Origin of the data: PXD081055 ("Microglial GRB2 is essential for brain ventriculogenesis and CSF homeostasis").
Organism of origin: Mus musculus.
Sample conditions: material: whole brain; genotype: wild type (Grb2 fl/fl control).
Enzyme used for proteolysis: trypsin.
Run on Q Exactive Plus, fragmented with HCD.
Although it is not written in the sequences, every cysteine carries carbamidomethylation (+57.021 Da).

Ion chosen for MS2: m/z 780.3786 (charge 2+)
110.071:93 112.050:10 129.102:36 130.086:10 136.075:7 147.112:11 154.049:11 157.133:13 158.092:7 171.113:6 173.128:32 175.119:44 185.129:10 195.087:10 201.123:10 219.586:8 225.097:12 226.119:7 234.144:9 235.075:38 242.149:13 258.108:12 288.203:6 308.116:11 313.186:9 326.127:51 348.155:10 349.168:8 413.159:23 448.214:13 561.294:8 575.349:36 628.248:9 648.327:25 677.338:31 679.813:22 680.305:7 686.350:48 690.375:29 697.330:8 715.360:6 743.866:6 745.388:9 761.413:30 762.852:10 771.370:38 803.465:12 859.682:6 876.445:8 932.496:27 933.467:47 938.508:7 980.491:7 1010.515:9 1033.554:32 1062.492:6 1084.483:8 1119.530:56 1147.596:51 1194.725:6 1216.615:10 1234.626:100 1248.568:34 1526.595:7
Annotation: 110.07 (Imm-H); 158.09 (y(1)-NH3); 173.13 (internal VT-CO); 175.12 (y(1)); 195.09 (internal GH); 201.12 (internal VT); 225.10 (internal HS); 288.20 (y(2)); 308.12 (b(3)-H2O); 326.13 (b(3)); 413.16 (b(4)); 575.35 (y(5)); 628.25 (b(6)); 677.34 (y(12)-H2O(2+)); 686.35 (y(12)(2+)); 690.38 (y(6)); 771.37 (precursor-H2O(2+)); 803.47 (y(7)); 932.50 (y(8)); 1033.55 (y(9)); 1084.48 (b(10)); 1147.60 (y(10)); 1216.62 (y(11)-H2O); 1234.63 (y(11))
Top candidate: MGHSNTEIDVTSLR, probability 0.99
Formula: C63H106N20O24S; Calculated monoisotopic mass: 1558.7410 Da; Precursor error: +1.1 ppm; Explained intensity: 57%; Bonds covered: 11 of 13; Stretches of unproven order: M1-G2, T11-S12